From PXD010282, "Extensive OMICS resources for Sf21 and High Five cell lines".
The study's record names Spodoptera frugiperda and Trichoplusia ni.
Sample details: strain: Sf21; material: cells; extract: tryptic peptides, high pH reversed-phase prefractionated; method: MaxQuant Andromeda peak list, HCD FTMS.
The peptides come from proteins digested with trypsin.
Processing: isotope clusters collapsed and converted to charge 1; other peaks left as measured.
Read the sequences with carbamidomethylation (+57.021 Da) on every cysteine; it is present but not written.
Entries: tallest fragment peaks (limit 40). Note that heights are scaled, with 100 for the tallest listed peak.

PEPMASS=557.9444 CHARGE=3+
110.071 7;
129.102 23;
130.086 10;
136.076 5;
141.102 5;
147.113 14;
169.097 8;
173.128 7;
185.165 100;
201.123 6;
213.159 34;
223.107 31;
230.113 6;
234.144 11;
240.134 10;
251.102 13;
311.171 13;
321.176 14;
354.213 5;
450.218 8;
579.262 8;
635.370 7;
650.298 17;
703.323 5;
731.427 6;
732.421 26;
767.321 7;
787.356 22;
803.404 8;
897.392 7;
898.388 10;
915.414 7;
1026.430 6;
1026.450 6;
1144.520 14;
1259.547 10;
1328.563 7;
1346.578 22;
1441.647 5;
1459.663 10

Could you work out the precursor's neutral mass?
That works out to 1670.811 Da: (m/z − 1.00728) × 3.

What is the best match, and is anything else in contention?
LVLSDTQQHAEESSK
Probability: 0.99

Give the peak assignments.
110.071 -> immonium H, 129.102 -> y1-H2O, 130.086 -> y1-NH3, 147.113 -> y1, 173.128 -> int(LS-CO), 185.165 -> a2, 201.123 -> int(LS), 213.159 -> b2, 230.113 -> int(TQ), 234.144 -> y2, 321.176 -> y3, 450.218 -> y4, 579.262 -> y5, 650.298 -> y6, 787.356 -> y7, 898.388 -> y8-NH3, 915.414 -> y8, 1026.450 -> y9-NH3, 1144.520 -> y10, 1259.547 -> y11, 1328.563 -> y12-H2O, 1346.578 -> y12, 1441.647 -> y13-H2O, 1459.663 -> y13

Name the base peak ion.
That's a2 at m/z 185.165, in other words the first 2 residues (LV), charge 1+, minus CO.

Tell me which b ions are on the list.
b2.